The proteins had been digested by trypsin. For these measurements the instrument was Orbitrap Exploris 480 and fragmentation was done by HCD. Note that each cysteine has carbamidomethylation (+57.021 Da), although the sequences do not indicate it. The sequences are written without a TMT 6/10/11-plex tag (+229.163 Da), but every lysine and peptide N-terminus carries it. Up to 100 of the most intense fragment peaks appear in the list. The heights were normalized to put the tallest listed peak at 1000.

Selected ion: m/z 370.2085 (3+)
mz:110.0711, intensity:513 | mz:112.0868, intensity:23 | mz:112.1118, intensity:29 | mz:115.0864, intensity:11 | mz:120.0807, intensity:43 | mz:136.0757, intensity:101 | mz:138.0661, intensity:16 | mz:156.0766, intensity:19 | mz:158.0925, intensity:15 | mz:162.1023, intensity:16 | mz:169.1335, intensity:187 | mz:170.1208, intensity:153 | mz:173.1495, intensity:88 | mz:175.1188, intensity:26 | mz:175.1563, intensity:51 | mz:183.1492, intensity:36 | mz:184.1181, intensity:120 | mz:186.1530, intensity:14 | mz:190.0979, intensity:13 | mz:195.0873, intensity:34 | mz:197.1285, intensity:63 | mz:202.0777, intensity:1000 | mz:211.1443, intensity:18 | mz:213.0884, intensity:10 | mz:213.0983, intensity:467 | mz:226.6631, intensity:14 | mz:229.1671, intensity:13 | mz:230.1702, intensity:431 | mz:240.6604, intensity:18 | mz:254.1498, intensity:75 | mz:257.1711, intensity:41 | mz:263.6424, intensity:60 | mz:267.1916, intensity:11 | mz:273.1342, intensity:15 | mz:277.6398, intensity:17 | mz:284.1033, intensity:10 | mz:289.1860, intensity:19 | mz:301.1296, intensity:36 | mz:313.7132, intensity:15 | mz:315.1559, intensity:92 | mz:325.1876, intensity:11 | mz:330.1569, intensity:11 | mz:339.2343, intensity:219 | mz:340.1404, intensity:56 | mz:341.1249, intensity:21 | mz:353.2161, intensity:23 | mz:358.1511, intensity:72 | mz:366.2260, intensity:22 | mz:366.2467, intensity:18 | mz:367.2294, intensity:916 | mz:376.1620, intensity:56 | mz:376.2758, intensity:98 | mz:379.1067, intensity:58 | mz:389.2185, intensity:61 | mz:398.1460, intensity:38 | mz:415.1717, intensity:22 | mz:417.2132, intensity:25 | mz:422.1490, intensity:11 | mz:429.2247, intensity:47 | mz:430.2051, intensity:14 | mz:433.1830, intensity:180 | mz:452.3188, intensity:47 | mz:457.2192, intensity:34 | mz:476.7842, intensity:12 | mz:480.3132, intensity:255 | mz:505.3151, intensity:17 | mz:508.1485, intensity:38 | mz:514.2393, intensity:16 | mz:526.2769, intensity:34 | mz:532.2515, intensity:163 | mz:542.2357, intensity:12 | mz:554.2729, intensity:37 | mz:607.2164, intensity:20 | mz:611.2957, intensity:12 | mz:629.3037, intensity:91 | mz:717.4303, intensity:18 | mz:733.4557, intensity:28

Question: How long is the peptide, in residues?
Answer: 8 residues.

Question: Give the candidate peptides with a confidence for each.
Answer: HLPVGYHG
Posterior probability: 0.99

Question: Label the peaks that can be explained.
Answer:
- y(2), 213.0983
- y(3), 376.1620
- y(4), 433.1830
- y(5), 532.2515
- y(6), 629.3037
- y(6)(2+), 315.1559
- b(1), 367.2294
- b(1)(2+), 184.1181
- b(2), 480.3132
- b(2)(2+), 240.6604
- b(3)(2+), 289.1860
- b(5), 733.4557
- y(2)-H2O, 195.0873
- y(3)-H2O, 358.1511
- y(4)-H2O, 415.1717
- a(1), 339.2343
- a(2), 452.3188
- int(PV-CO), 169.1335
- int(LP-CO), 183.1492
- int(PV), 197.1285
- int(LP), 211.1443
- int(PVG), 254.1498
- int(YH-CO), 273.1342
- int(YH), 301.1296
- int(PVGY), 417.2132
- int(VGYH), 457.2192
- int(PVGYH), 554.2729
- immonium H, 110.0711
- immonium Y, 136.0757
- cleaved tag, 230.1702

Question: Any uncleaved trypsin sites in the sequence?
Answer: The peptide contains none.

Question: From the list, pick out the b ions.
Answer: b1, b2, b3 and b5.